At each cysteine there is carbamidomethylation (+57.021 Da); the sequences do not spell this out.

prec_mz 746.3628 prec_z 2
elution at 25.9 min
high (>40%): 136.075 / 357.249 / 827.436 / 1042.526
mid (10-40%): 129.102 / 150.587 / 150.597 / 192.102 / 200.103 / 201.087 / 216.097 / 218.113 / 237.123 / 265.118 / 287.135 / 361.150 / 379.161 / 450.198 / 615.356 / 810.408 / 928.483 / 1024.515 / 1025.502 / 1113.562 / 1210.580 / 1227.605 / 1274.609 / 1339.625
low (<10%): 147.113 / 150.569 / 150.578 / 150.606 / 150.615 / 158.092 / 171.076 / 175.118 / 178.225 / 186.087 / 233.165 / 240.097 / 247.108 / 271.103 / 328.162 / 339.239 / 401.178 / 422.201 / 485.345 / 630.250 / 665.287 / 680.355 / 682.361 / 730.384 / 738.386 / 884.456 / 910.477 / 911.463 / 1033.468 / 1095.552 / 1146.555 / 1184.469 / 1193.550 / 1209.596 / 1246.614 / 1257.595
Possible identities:
1. YTNANTPDRLQQA (prob. 0.99)
Monoisotopic mass: 1490.7114 Da
Share of listed intensity explained: 73%
Source protein: Chymotrypsinogen A (P00766)
Residues: 146-158
Species: Bos taurus
Precursor neutral mass: 1490.711 Da
Ion assignments: 218.113 y2; 615.356 y5; 730.384 y6; 827.436 y7; 928.483 y8; 1042.526 y9; 1113.562 y10; 1227.605 y11; 265.118 b2; 379.161 b3; 450.198 b4; 665.287 b6; 1033.468 b9; 1146.555 b10; 1274.609 b11; 200.103 y2-18; 201.087 y2-17; 328.162 y3-18; 810.408 y7-17; 910.477 y8-18; 911.463 y8-17; 1024.515 y9-18; 1025.502 y9-17; 1095.552 y10-18; 1209.596 y11-18; 1210.580 y11-17; 247.108 b2-18; 361.150 b3-18; 1257.595 b11-17; 237.123 a2; 422.201 a4; 1246.614 a11; 158.092 int. NA-28; 186.087 int. NA; 216.097 int. TN; 287.135 int. TNA; 401.178 int. TNAN; 738.386 int. PDRLQQ; 136.075 imm(Y)

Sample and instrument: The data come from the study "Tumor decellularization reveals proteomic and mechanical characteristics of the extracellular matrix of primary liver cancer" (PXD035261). Species: Homo sapiens. Protease: trypsin. The instrument in this experiment was Orbitrap Fusion Lumos; ions were fragmented by HCD.